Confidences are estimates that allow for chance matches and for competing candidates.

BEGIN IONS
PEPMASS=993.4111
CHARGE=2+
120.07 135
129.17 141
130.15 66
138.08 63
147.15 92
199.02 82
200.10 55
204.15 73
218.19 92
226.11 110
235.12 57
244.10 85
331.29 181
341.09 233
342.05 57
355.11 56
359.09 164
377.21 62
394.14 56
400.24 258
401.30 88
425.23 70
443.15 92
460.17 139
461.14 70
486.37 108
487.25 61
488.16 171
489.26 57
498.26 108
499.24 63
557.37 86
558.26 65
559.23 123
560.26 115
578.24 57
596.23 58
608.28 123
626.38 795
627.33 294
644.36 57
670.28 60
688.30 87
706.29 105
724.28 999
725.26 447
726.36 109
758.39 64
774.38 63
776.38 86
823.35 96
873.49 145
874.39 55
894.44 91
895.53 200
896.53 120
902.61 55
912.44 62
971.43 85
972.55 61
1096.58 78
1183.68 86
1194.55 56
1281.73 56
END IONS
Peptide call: ENDFAQSGQDAVPES(+79.97)PSK [98%]
Mods: phosphorylation on S15
Theoretical neutral mass: 1984.8051 Da
Source protein: NUAK family SNF1-like kinase 1 (NUAK1, O60285)
Location: 374-391
Order not shown by the fragments: E1-N2, F4-S7, G8-D10, P13-E14, P16-S17
Assigned peaks:
724.28	y6
626.38	y6-98
725.26	y6+i
400.24	y4-98
341.09	b3-18
331.29	y3
488.16	b4-18
359.09	b3
129.17	y1-18
120.07	Imm-F
559.23	b5-18
226.11	b2-18
498.26	y4
706.29	y6-18
823.35	y7
147.15	y1
894.44	y8
401.30	y4-98+i
688.30	b6-17
1183.68	y12-98
244.10	b2
1096.58	y11-98
774.38	b7-18
1194.55	y11

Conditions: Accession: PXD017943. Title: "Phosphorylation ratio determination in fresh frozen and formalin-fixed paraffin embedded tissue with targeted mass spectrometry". This one is from Homo sapiens. What were the spectra measured on? Orbitrap Fusion Lumos. Fragments were measured at unit resolution, so match them within 0.5 m/z.